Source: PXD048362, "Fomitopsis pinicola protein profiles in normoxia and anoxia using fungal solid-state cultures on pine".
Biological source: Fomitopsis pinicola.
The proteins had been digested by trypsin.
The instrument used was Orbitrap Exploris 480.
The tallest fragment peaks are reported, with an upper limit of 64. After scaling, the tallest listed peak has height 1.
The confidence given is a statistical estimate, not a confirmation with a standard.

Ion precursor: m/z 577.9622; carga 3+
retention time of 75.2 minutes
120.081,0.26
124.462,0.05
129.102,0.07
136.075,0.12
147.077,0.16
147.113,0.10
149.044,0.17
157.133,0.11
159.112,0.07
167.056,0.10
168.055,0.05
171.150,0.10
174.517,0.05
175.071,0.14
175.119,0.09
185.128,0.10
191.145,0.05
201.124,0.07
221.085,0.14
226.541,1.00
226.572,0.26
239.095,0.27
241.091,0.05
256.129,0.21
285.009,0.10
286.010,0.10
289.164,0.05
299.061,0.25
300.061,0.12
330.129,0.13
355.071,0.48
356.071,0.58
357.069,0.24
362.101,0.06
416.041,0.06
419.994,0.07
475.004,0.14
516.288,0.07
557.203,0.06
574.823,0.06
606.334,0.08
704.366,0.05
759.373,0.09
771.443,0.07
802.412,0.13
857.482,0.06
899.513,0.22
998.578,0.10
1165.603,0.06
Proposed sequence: SSVVDDMVGANHLLFK, probability 90%
Modified residues: none
Molecular formula: C76H122N20O24S
Error: -0.8 ppm
Bonds covered: 4 of 15
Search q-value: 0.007
Stretches of unproven order: V3-M7, G9-F15
Peak identities: Imm-F (120.081); y1-H2O (129.102); a2 (147.077); y1 (147.113); b2 (175.071); b3-H2O (256.129); y8 (899.513); y9 (998.578)